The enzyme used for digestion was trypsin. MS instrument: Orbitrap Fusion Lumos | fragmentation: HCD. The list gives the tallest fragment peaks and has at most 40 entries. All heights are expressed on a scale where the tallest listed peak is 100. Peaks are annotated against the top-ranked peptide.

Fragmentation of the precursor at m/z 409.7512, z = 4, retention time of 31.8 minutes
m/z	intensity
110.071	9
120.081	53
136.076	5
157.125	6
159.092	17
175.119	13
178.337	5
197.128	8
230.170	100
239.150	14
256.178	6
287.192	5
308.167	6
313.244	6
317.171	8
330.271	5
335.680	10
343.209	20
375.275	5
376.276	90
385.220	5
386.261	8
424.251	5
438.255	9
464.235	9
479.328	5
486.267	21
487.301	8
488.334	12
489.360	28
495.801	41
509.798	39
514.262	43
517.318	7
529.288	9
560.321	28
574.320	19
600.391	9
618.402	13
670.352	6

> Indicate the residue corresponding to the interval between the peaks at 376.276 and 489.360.
The two peaks differ by 113.084; this matches leucine or isoleucine (L/I), residue mass 113.084.

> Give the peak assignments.
376.28 = y1; 489.36 = y2; 618.40 = y3; 488.33 = y4(2+); 256.18 = b2; 385.22 = b3; 514.26 = b4; 509.80 = b6(2+); 574.32 = b7(2+); 600.39 = y3-H2O; 479.33 = y4-H2O(2+); 239.15 = b2-NH3; 120.08 = b2-NH3(2+); 486.27 = a4; 230.17 = whole tag

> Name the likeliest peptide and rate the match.
- VREEFK(+229.16)ELK(+229.16) (prob. 99%)

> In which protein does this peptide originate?
Prelamin-A/C (LMNA, P02545), residues 109 to 117.

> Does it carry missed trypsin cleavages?
2 missed: after R2 and K6.

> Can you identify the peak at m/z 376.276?
m/z 376.276: y1, the last residue (K), charge 1+.